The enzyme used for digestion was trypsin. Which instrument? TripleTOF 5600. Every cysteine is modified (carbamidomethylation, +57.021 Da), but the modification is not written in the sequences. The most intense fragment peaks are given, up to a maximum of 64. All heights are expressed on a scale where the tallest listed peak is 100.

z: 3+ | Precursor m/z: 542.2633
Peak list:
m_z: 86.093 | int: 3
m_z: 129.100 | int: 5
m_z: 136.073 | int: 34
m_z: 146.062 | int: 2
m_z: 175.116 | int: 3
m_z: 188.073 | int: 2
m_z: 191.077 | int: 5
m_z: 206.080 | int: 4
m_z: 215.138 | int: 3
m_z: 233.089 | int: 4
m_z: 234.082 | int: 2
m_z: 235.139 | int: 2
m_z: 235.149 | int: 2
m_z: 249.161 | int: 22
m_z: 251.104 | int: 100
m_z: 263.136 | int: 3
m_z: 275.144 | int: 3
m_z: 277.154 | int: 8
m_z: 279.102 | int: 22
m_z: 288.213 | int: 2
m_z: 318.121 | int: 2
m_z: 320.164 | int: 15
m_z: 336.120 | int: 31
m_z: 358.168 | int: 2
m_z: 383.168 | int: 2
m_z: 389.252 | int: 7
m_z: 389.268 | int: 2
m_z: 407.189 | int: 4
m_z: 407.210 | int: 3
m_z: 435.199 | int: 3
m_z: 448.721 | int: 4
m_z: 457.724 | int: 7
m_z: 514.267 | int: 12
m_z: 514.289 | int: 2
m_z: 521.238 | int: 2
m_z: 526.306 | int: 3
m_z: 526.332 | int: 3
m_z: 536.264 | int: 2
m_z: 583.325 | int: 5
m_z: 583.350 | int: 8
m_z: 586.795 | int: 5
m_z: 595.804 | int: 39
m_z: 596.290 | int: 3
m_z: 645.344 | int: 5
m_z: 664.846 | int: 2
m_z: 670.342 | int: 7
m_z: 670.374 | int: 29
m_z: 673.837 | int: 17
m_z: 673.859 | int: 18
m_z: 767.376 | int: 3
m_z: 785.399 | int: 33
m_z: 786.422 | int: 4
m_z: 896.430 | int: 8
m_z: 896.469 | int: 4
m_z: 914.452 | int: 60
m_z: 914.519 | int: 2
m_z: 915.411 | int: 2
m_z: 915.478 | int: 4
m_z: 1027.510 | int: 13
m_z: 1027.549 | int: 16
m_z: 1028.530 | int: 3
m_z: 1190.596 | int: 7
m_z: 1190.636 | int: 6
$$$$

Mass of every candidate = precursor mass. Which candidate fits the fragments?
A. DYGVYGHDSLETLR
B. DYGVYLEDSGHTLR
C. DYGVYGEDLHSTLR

Option B. b and y ions matched to peaks: 9 for A, 14 for B and 9 for C.

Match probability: 99%
Matched peaks:
a2: 251.10
y8: 914.45
y10 2+: 595.80
y7: 785.40
b3: 336.12
y6: 670.37
b2: 279.10
y12 2+: 673.84
int. YGV: 320.16
y9: 1027.51
y9 2+: 514.27
y8-H2O: 896.43
y8 2+: 457.72
y3: 389.25
y10: 1190.60
y11 2+: 645.34
y5: 583.33
y10-H2O 2+: 586.80
y8-H2O 2+: 448.72
y4: 526.31
y1: 175.12
b4: 435.20
y7-H2O: 767.38
prec-H2O 3+: 536.26
int. SGHT: 383.17
y12-H2O 2+: 664.85